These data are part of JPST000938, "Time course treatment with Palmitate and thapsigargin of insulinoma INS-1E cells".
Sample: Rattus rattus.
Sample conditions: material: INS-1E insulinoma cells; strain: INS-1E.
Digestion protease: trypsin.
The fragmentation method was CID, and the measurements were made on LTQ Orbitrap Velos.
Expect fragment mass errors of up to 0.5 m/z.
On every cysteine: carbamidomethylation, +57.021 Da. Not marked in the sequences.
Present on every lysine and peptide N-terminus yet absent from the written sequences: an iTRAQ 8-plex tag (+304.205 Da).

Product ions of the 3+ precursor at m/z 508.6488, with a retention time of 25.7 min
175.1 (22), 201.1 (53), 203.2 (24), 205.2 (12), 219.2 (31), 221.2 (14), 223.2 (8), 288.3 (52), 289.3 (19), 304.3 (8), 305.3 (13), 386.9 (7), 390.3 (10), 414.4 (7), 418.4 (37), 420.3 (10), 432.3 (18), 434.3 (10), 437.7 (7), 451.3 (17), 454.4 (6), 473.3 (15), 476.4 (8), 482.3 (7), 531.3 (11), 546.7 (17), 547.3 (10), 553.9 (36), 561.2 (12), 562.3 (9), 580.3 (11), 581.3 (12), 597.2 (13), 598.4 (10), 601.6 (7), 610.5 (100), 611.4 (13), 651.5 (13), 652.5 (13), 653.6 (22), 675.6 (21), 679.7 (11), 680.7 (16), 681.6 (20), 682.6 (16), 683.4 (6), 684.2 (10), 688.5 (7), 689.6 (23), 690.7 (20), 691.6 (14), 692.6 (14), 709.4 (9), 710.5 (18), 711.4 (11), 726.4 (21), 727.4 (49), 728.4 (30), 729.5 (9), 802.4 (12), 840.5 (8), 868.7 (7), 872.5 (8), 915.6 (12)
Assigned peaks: 175.1 y1 +R, 304.3 y2 +E, 432.3 y3 +Q, 561.2 y4 +E, 553.9 y6++ +LK, 418.4 b1 +I, 531.3 b2 +L, 482.3 b3++ +K, 675.6 b6++ +EQE, 414.4 y3-H2O, 390.3 a1
Likeliest peptide: ILKEQER [0.99]
Mods: only the fixed ones | Formula: C53[13C]14H118N18[15N]2O19 | Precursor mass error: -3.1 ppm | Residues whose order the peaks leave open: none